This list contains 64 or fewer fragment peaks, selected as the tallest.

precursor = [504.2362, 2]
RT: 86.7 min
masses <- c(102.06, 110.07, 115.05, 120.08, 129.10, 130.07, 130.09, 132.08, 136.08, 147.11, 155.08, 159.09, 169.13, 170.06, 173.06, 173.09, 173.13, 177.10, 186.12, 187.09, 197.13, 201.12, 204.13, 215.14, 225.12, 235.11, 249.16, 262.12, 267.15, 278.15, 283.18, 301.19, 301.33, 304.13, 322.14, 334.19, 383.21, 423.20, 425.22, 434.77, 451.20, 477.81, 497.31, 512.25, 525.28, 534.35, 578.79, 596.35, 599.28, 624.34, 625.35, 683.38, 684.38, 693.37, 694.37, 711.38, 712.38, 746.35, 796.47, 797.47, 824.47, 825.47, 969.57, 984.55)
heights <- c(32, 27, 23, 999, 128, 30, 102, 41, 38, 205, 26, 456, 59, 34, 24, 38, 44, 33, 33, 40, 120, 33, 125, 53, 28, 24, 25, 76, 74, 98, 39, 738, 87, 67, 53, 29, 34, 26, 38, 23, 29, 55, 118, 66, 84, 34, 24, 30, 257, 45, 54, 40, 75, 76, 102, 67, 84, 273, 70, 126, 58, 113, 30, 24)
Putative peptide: GGFFSSFMK [99%]
Mods: none; Calculated mass: 1006.4582 Da; Error: -0.4 ppm; Protein match: Tyrosine-protein kinase ABL2 (Abl2, Q4JIM5)
Assigned peaks:
b2	115.05
imm F	120.08
y1-H2O	129.10
y1-NH3	130.09
y1	147.11
b3	262.12
y2	278.15
int FSS-H2O	304.13
int FSS	322.14
y3	425.22
y4	512.25
y5	599.28
y6	746.35
Apparently also in the isolation window: DRGPVVSLWPVPGK [z=3] - y2 204.13, y3 301.19, y5 497.31, b5 525.28, b6 624.34, b7 711.38, y7 796.47, b8 824.47

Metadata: The sample analysed here came from Mus musculus. Experimental condition: strain: C57BL/10J; extract: SDS lysate, MED FASP LysC and trypsin digest. Cleavage enzyme: trypsin. Measured on Q Exactive HF (HCD).